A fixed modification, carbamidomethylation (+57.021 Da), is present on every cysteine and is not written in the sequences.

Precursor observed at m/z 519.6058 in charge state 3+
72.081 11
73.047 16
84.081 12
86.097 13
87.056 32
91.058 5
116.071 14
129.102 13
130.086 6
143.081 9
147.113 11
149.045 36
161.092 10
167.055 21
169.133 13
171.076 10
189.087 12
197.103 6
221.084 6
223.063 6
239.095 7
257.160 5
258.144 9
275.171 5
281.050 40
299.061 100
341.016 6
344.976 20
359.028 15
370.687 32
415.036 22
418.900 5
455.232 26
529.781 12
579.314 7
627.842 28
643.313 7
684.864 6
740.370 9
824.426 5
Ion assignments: immonium V at 72.081 | immonium K-NH3 at 84.081 | immonium N at 87.056 | y_1-H2O+ at 129.102 | y_1-NH3+ at 130.086 | y_1+ at 147.113 | a_2+ at 161.092 | b_2-H2O+ at 171.076 | b_2+ at 189.087 | y_2-H2O+ at 257.160 | y_2-NH3+ at 258.144 | y_2+ at 275.171 | y_11+++ at 418.900 | int. SRPN at 455.232 | y_9++ at 529.781 | y_10++ at 579.314 | y_11++ at 627.842 | y_12++ at 684.864
Candidate sequences:
* STNPVTSRPNVEQK (90%)
Modifications: none
Calculated mass: 1555.7954 Da
Explained intensity: 35%
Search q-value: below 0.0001
Source protein: Uncharacterized protein (TRIADDRAFT_59660, B3S633)
Precursor neutral mass: 1555.796 Da

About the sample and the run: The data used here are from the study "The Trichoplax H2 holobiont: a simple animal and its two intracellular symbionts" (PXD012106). Species: Trichoplax sp. H2. Sample conditions: material: whole animals. The protein sample was treated with trypsin for digestion. Acquisition details: instrument Q Exactive, fragmentation HCD.